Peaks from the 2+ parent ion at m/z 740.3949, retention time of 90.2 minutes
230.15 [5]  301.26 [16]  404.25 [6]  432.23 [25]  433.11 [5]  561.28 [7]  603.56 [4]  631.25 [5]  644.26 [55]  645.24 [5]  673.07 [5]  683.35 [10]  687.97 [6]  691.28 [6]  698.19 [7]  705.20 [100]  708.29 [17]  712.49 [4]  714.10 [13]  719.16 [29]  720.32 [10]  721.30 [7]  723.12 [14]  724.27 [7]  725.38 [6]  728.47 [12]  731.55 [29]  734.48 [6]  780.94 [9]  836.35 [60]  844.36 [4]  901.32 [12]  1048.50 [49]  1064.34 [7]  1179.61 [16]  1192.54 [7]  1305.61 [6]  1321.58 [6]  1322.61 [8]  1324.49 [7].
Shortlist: {"[+229.1629]-AMPDLSGYQIR": "99%"}
Formula: C62[13C]4H107N16[15N]O19S
Mass error: -0.1 ppm
Explained intensity: 54%
Backbone bonds with an ion: 9 of 10
Protein match: Tubulinyl-Tyr carboxypeptidase 1 (Vash1, Q8C1W1)
Protein positions: 364-374
Protein's organism: Mus musculus
Residues whose order the peaks leave open: P3-D4
Ion assignments: 301.26 (b1+), 404.25 (a2+), 432.23 (b2+), 433.11 (b2+ 13C), 561.28 (y4-H2O+), 644.26 (b4+), 645.24 (b4+ 13C), 723.12 (y6+), 724.27 (y6+ 13C), 731.55 (precursor-H2O++), 836.35 (y7+), 844.36 (b6+), 901.32 (b7+), 1048.50 (y9+), 1064.34 (b8+), 1179.61 (y10+), 1192.54 (b9+), 1305.61 (b10+)

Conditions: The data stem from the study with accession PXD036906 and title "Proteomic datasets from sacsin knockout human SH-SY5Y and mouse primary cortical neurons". Sample organism: Mus musculus. The protein sample was treated with trypsin for digestion. Fragmentation = CID. Fragment m/z values are accurate only to about 0.5.